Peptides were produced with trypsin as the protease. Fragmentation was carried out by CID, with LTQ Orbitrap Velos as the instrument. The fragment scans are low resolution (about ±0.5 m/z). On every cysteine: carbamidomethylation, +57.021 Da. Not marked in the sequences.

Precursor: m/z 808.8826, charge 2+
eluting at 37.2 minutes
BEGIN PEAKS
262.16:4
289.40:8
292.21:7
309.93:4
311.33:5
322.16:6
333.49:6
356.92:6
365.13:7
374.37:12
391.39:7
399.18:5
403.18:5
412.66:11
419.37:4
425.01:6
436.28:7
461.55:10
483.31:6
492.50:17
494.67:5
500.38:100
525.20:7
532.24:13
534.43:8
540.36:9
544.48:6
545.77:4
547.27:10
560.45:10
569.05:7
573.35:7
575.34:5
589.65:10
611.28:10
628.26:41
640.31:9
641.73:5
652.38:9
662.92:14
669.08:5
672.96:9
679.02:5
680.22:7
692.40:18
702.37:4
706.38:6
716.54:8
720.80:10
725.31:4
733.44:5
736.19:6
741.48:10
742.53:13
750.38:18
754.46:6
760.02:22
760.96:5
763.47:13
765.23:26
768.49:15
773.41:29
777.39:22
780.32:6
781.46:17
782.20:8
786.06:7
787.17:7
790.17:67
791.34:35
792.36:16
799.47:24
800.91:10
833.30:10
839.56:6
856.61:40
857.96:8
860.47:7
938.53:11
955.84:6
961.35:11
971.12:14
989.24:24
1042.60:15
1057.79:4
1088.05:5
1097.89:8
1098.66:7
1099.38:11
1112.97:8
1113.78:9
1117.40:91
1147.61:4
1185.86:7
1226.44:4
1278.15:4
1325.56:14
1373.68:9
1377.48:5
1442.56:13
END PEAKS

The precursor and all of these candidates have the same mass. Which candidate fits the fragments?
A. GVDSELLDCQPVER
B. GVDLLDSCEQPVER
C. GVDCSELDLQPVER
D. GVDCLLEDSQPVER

C, GVDCSELDLQPVER. Number of matched b and y ions: 8 for A, 10 for B, 13 for C and 10 for D.

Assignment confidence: high
Peak assignments:
403.18	y3
483.31	y4-NH3
500.38	y4
611.28	y5-NH3
628.26	y5
741.48	y6
780.32	y13++
856.61	y7
989.24	b9
1099.38	b10-H2O
1117.40	b10
1442.56	b13